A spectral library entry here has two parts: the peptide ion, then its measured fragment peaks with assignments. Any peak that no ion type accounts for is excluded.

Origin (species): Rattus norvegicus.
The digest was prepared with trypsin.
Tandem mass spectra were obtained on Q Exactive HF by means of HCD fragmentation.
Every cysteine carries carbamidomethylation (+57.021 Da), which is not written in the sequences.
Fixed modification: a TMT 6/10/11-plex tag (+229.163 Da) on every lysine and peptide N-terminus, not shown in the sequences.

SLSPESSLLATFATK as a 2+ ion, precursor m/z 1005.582
```
120.08  16 immonium F
230.17  100 intact tag
317.20  34 b1
376.28  61 y1
430.29  36 b2
477.32  40 y2
517.32  71 b3
548.36  24 y3
695.43  20 y4
796.49  22 y5
867.52  28 y6
917.49  23 b7
996.57  38 prec-18^2+
997.06  62 prec-17^2+
1030.56  18 b8
1143.65  19 b9
1214.69  17 b10
1315.72  14 b11
1493.85  31 y12
```
Estimated probability: 99%

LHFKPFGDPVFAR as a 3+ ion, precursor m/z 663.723
```
110.07  62 immonium H
120.08  57 immonium F
175.12  60 y1
230.17  94 intact tag
315.26  10 a1
343.25  30 b1
480.31  10 b2
492.83  22 b4^2+
589.35  100 y5
700.91  60 b8^2+
1005.52  19 y9
```
Estimated probability: 99%

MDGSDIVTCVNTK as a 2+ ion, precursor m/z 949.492
```
230.17  67 intact tag
333.22  10 a1
361.21  30 b1
376.28  45 y1
476.24  87 b2
477.33  22 y2
533.26  9 b3
591.37  34 y3
690.44  18 y4
735.32  100 b5
848.40  36 b6
850.46  24 y5
940.49  31 prec-18^2+
940.98  50 prec-17^2+
947.47  43 b7
951.51  50 y6
1048.52  13 b8
1050.58  33 y7
1163.66  31 y8
1208.54  9 b9
1278.68  10 y9
1307.62  16 b10
1421.67  14 b11
1422.73  33 y11
1537.77  12 y12
```
Estimated probability: 99%

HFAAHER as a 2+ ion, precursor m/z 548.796
```
110.07  60 immonium H
112.09  11 immonium R-17
158.09  10 y1-17
175.12  100 y1
230.17  74 intact tag
339.24  11 a1
367.23  36 b1
514.30  15 b2
540.28  22 prec-17^2+
583.30  15 y5
585.33  11 b3
656.37  34 b4
730.37  41 y6
793.42  15 b5
922.46  12 b6
```
Estimated probability: 99%